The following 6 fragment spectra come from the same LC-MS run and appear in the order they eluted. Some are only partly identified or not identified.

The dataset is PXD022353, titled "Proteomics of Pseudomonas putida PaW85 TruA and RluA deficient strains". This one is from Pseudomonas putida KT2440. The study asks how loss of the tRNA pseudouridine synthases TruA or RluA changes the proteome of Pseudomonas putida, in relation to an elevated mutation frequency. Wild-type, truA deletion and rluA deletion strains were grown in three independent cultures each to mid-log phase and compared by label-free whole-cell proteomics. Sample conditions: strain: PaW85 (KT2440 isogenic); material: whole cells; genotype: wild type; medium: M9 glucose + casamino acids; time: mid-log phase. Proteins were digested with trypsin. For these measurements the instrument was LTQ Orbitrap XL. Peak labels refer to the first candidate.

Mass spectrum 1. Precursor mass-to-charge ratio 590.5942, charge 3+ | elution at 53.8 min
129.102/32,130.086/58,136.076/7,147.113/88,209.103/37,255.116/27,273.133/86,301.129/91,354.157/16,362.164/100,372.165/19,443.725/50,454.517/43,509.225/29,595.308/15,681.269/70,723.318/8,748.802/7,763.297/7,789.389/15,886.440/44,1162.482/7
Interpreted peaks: none made
Assignment: none found

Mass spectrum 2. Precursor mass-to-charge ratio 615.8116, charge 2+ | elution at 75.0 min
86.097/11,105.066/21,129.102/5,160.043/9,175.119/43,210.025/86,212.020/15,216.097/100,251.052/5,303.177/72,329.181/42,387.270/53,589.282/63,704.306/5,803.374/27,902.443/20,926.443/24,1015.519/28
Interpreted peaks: 86.10 (immonium L/I), 129.10 (y1-H2O), 216.10 (b2), 329.18 (b3), 589.28 (y5), 704.31 (y6), 803.37 (y7), 902.44 (y8), 1015.52 (y9)
Assignment: SQLVVDPSEEK, 0.95
Monoisotopic mass: 1229.6139 Da | Intensity explained: 48% | Bond coverage: 5 of 10

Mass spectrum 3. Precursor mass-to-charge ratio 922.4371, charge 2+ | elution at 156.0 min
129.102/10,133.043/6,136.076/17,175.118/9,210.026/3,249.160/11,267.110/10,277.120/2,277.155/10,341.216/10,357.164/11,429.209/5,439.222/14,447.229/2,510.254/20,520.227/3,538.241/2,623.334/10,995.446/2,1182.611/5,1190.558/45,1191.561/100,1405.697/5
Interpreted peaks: none made
Assignment: no confident match

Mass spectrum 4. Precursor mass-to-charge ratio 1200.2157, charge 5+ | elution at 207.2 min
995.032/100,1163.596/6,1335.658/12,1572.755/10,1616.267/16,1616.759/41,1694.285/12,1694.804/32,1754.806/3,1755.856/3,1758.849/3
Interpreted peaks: none made
Assignment: unidentified

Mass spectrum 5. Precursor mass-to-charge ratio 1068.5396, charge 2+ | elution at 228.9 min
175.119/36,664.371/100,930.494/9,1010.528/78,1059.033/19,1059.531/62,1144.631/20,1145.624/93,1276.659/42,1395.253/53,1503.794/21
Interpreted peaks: none made
Assignment: not identified

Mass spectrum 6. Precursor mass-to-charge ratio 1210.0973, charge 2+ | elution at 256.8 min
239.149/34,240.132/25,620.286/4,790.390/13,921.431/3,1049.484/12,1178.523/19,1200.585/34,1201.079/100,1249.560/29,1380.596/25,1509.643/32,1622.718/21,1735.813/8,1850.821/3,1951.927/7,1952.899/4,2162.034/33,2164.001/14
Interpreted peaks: none made
Assignment: none found